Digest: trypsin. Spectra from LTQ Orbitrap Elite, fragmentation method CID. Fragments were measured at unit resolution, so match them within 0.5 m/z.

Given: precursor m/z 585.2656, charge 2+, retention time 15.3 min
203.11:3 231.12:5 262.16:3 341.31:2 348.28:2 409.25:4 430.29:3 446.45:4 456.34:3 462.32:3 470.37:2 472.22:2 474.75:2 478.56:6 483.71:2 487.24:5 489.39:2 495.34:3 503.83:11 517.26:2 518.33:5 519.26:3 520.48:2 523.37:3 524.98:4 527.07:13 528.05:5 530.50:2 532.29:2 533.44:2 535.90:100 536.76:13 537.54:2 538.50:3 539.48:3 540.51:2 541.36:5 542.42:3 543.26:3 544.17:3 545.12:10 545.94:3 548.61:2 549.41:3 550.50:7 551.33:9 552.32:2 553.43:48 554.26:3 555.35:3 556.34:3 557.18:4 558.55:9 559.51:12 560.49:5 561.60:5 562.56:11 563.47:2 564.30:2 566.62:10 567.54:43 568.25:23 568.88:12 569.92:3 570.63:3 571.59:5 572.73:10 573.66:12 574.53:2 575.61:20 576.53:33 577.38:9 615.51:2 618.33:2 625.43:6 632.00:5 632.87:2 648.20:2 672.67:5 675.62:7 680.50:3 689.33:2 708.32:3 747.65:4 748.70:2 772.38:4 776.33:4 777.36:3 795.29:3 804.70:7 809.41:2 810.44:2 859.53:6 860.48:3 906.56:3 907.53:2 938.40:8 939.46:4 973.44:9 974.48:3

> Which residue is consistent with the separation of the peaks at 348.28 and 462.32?
The gap amounts to 114.04; the matching residue is asparagine (N) at residue mass 114.04.

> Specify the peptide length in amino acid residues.
A total of 10 residues.

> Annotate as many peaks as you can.
y3 348.28
y4 462.32
b5-H2O or y9-H2O^2 527.07
y9^2 535.90
b5 545.12
b5+i 545.94
parent-H2O^2 576.53
b6 708.32
y6 772.38
y8 973.44
y8+i 974.48

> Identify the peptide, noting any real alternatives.
VPNSM(+15.99)YNNSK
Confidence: 0.99
Could also be: -

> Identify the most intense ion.
The m/z 535.90 peak is y9^2, meaning the last 9 residues (PNSMYNNSK), charge 2+.

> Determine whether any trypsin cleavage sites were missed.
None.

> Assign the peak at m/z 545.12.
m/z 545.12 is labelled b5, which refers to the first 5 residues (VPNSM), charge 1+.